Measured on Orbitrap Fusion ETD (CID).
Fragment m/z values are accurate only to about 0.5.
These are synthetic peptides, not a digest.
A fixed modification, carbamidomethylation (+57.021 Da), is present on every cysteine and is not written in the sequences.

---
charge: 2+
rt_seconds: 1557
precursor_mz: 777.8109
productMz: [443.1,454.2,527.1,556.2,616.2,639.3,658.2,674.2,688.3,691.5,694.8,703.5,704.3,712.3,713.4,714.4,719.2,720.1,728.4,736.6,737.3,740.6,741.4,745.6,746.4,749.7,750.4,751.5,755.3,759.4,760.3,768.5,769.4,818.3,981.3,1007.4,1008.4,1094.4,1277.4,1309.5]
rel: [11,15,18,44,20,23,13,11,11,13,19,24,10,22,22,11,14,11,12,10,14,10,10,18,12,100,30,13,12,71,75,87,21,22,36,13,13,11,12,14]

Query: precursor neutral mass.
1553.607 Da, found by subtracting 1.00728 from the m/z and multiplying the difference by 2.

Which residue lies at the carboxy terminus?
Leucine or isoleucine (L/I)

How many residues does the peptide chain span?
Peptide length = 12 residues.

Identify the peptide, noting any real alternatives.
ECGNLYCHNM(+15.99)QL, probability 99%

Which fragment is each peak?
658.2 → y5
818.3 → y6
981.3 → y7
1094.4 → y8
713.4 → y11++
737.3 → b6
712.3 → b11++
443.1 → b4-H2O
556.2 → b5-H2O
719.2 → b6-H2O
1277.4 → b10-H2O
768.5 → precursor-H2O++

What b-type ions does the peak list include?
b6 and b11.